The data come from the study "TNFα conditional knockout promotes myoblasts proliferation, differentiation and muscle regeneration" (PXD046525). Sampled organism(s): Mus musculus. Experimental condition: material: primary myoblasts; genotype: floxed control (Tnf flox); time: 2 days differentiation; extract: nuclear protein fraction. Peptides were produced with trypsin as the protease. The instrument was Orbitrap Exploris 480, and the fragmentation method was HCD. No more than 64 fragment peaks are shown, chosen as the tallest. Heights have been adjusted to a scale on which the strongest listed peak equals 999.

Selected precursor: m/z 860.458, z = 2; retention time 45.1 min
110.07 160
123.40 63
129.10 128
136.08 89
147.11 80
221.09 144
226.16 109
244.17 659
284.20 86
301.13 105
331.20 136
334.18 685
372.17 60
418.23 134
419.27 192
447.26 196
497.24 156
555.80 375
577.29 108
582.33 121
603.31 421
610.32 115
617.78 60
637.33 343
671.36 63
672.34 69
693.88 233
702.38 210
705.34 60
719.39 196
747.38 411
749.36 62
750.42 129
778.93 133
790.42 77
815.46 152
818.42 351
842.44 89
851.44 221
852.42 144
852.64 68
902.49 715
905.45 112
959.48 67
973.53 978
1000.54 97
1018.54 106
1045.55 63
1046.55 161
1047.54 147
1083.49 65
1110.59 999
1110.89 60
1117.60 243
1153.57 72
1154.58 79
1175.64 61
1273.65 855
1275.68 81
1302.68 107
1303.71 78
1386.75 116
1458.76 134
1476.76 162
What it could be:
1) YGLIYHASLVGQSSPK [99%]
Molecular formula: C79H122N20O23; Share of listed intensity explained: 84%; Bonds covered: 14 of 15; From protein: Nucleolar protein 58 (Nop58, Q6DFW4); Taxon: Mus musculus
Assignments:
110.07	imm H
129.10	y1-H2O
136.08	imm Y
147.11	y1
221.09	b2
226.16	y2-H2O
244.17	y2
284.20	int(GLI)
301.13	int(YH)
331.20	y3
334.18	b3
372.17	int(YHA)
418.23	y4
419.27	a4
447.26	b4
555.80	y11^2
582.33	a5
603.31	y6
610.32	b5
637.33	y12^2
693.88	y13^2
702.38	y7
719.39	a6
747.38	b6
750.42	y14^2
778.93	y15^2
815.46	y8
818.42	b7
851.44	precursor-H2O^2
902.49	y9
905.45	b8
973.53	y10
1000.54	b9-H2O
1018.54	b9
1110.59	y11
1117.60	b10
1273.65	y12
1302.68	b12
1386.75	y13
1476.76	b14